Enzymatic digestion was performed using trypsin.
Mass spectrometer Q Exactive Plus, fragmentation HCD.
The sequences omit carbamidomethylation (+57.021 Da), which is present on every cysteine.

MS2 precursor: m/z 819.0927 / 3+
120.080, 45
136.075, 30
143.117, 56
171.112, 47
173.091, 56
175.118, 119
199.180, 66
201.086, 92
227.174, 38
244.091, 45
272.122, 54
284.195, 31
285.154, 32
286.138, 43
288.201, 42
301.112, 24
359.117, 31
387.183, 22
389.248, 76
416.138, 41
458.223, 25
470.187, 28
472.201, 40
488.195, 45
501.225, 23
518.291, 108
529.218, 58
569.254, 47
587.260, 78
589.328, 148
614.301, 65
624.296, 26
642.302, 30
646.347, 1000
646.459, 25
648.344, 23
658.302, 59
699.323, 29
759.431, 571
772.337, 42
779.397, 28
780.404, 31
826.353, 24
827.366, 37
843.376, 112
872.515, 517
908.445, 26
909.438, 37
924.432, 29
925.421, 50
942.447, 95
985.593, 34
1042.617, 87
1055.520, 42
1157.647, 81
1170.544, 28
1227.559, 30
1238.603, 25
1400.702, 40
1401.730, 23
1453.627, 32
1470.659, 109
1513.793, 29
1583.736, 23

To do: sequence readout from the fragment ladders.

The 3+ precursor at m/z 819.0927 corresponds to a neutral mass of 2454.256 Da.

In the y series, reading runs from the C-terminus and begins at water plus a proton (19.018):
y1 175.118: +156.100 = R
y2 288.201: +113.083 = L/I
y3 389.248: +101.047 = T
y4 518.291: +129.043 = E
y5 589.328: +71.037 = A
y6 646.347: +57.019 = G
y7 759.431: +113.084 = L/I
y8 872.515: +113.084 = L/I
y9 985.593: +113.078 = L/I
y10 1042.617: +57.024 = G
y11 1157.647: +115.030 = D
Final y -> MH+: 1297.62 = a stretch of undetermined residues

Beginning at a proton (1.007), read the b ions from the N-terminus:
b2 201.086: +200.079 = a gap consistent with A + E
b3 272.122: +71.036 = A
b5 488.195: +216.073 = a gap consistent with D + T, or E + S
b6 587.260: +99.065 = V
b7 658.302: +71.042 = A
b8 772.337: +114.035 = N
b9 843.376: +71.039 = A
b10 942.447: +99.071 = V
b11 1055.520: +113.073 = L/I
b12 1170.544: +115.024 = D
b13 1227.559: +57.015 = G
b? 1470.659: +243.100 = a gap consistent with D + Q, or E + N, or G + W
b? 1583.736: +113.077 = L/I

b 1227.559 plus y 1157.647 differs from the neutral mass plus two protons by 71.06 = A

Partial sequence: <gap 200.079>A<gap 216.073>VANAVLDGADGLLLGAETLR. L = Leu or Ile.

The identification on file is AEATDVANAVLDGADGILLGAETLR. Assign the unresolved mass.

The gap of 200.079 is AE, calculated 200.080.
The gap of 216.073 is TD, calculated 216.075.
The peptide's calculated mass is 2454.260 Da.

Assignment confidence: almost certain
Fragment assignments: 175.118 -> y1, 288.201 -> y2, 389.248 -> y3, 518.291 -> y4, 589.328 -> y5, 646.347 -> y6, 759.431 -> y7, 872.515 -> y8, 985.593 -> y9, 1042.617 -> y10, 1157.647 -> y11, 1513.793 -> y15, 201.086 -> b2, 272.122 -> b3, 488.195 -> b5, 587.260 -> b6, 658.302 -> b7, 772.337 -> b8, 843.376 -> b9, 942.447 -> b10, 1055.520 -> b11, 1170.544 -> b12, 1227.559 -> b13, 1470.659 -> b16, 1583.736 -> b17, 470.187 -> b5-18, 569.254 -> b6-18, 826.353 -> b9-17, 924.432 -> b10-18, 925.421 -> b10-17, 1453.627 -> b16-17, 173.091 -> a2, 143.117 -> VA-28 internal, 171.112 -> VA internal, 199.180 -> IL-28 internal, 227.174 -> IL internal, 244.091 -> DGA internal, 284.195 -> AVL internal, 285.154 -> VAN internal, 286.138 -> DVA internal, 301.112 -> GADG internal, 359.117 -> DGAD internal, 387.183 -> ATDV internal